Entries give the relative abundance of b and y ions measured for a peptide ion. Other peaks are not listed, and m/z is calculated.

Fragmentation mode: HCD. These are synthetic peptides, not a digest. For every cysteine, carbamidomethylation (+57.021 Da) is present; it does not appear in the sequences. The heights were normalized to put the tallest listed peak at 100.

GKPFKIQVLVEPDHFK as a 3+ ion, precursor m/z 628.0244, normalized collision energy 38
147.113|100% <y1>
186.124|62% <b2>
283.176|8% <b3>
294.181|33% <y2>
431.240|44% <y3>
542.295|9% <y9(2+)>
546.267|8% <y4>
643.320|88% <y5>
772.362|22% <y6>
871.431|30% <y7>
984.515|32% <y8>
1083.583|14% <y9>
1211.642|10% <y10>

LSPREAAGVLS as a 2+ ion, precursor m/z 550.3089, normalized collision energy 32
106.050|3% <y1>
201.123|8% <b2>
219.134|21% <y2>
327.682|1% <b6(2+)>
391.711|2% <b8(2+)>
441.246|3% <b9(2+)>
454.277|1% <b4>
497.788|1% <b10(2+)>
583.320|1% <b5>
654.357|2% <b6>
725.394|4% <b7>
782.416|37% <b8>
802.442|1% <y8>
881.484|100% <b9>
899.495|11% <y9>
986.527|2% <y10>
994.568|4% <b10>

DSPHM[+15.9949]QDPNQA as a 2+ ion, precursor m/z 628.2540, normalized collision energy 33
218.114|33% <y2>
429.209|18% <y4>
437.178|18% <b4>
519.701|22% <b9(2+)>
583.730|43% <b10(2+)>
584.213|31% <b5>
712.272|31% <b6>
827.299|100% <b7>
1038.395|34% <b9>

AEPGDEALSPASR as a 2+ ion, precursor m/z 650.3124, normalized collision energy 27
175.119|1% <y1>
201.087|3% <b2>
262.151|1% <y2>
298.140|1% <b3>
333.188|1% <y3>
355.161|1% <b4>
430.241|4% <y4>
470.188|2% <b5>
517.273|7% <y5>
550.273|100% <y11(2+)>
599.231|1% <b6>
614.794|1% <y12(2+)>
630.357|5% <y6>
701.394|4% <y7>
783.352|1% <b8>
830.437|2% <y8>
870.384|1% <b9>
945.464|2% <y9>
1002.485|2% <y10>
1099.538|5% <y11>

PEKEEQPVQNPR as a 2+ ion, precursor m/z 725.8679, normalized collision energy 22
227.103|7% <b2>
272.172|23% <y2>
355.198|21% <b3>
386.215|20% <y3>
484.240|21% <b4>
484.251|21% <y8(2+)>
514.273|7% <y4>
612.820|54% <y10(2+)>
710.394|100% <y6>
741.341|83% <b6>
838.453|28% <y7>
967.496|23% <y8>
1065.521|11% <b9>
1096.538|26% <y9>
1179.564|20% <b10>

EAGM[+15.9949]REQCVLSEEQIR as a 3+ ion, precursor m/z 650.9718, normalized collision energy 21
175.119|7% <y1>
409.677|4% <b7(2+)>
416.262|6% <y3>
437.735|18% <y7(2+)>
489.692|21% <b8(2+)>
539.226|55% <b9(2+)>
545.304|22% <y4>
595.768|36% <b10(2+)>
631.314|6% <y10(2+)>
639.284|23% <b11(2+)>
674.347|28% <y5>
761.379|100% <y6>
874.463|82% <y7>
875.914|45% <y14(2+)>
973.531|7% <y8>

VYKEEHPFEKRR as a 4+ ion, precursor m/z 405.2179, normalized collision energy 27
166.114|1% <y2(2+)>
175.119|9% <y1>
230.161|28% <y3(2+)>
263.139|6% <b2>
278.164|17% <y6(3+)>
294.682|1% <y4(2+)>
323.851|2% <y7(3+)>
331.220|1% <y2>
366.865|2% <y8(3+)>
368.217|7% <y5(2+)>
387.185|1% <b9(3+)>
391.234|1% <b3>
393.693|5% <b6(2+)>
409.879|3% <y9(3+)>
416.743|74% <y6(2+)>
442.219|1% <b7(2+)>
452.577|87% <y10(3+)>
459.315|2% <y3>
481.917|1% <b11(3+)>
485.272|19% <y7(2+)>
506.932|100% <y11(3+)>
515.753|1% <b8(2+)>
520.277|2% <b4>
549.794|23% <y8(2+)>
580.275|3% <b9(2+)>
588.358|1% <y4>
614.315|85% <y9(2+)>
649.319|1% <b5>
678.363|14% <y10(2+)>
735.426|1% <y5>
786.378|3% <b6>
832.479|2% <y6>

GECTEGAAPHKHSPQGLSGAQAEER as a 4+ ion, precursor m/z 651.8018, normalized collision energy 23
187.071|35% <b2>
217.106|3% <y3(2+)>
316.654|11% <y5(2+)>
347.102|20% <b3>
424.199|11% <y8(2+)>
433.204|10% <y3>
448.150|3% <b4>
504.241|25% <y4>
577.192|4% <b5>
586.606|9% <b17(3+)>
610.306|6% <y17(3+)>
632.300|23% <y5>
633.986|7% <y18(3+)>
638.280|4% <b12(2+)>
657.665|4% <y19(3+)>
658.302|16% <b20(3+)>
676.672|26% <y20(3+)>
700.989|16% <b21(3+)>
703.337|5% <y6>
719.686|27% <y21(3+)>
724.668|4% <b22(3+)>
753.368|54% <y22(3+)>
760.358|12% <y7>
806.712|100% <y23(3+)>
847.390|14% <y8>
879.405|11% <b17(2+)>
922.921|7% <b18(2+)>
986.950|8% <b20(2+)>